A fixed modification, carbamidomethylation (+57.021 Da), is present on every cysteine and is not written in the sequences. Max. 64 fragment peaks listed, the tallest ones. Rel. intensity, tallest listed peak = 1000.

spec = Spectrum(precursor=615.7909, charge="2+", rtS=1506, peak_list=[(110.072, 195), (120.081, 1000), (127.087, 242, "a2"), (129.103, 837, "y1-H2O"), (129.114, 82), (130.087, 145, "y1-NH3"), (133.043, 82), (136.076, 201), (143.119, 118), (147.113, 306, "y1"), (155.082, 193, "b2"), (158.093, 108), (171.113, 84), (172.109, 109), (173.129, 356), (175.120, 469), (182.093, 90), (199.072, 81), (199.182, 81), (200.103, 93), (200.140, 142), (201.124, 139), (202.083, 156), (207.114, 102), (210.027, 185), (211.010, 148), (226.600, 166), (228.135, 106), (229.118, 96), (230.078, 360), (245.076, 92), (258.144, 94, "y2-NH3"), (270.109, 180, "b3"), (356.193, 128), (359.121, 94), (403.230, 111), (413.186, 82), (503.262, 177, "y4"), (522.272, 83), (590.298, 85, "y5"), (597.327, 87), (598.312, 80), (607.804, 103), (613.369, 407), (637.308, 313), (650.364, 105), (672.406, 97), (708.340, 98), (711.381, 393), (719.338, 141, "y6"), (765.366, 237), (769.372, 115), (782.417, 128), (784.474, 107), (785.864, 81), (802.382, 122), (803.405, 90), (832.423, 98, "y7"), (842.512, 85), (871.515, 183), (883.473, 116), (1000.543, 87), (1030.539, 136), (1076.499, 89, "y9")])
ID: GPDELESPMQK, probability 99%
Modifications: none
Monoisotopic mass: 1229.5598 Da
Precursor error: +6.0 ppm
Explained intensity: 23%
Backbone bonds with an ion: 7 of 10
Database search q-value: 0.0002
Residues the ladder does not order: G1-P2, P8-Q10

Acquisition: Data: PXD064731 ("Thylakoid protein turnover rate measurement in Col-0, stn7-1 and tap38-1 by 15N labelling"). The specimen is from Arabidopsis thaliana. The sample: strain: Col-0; genotype: wild type; treatment: 15N metabolic labelling. Digested with trypsin. For these measurements the instrument was Orbitrap Exploris 240 and fragmentation was done by HCD.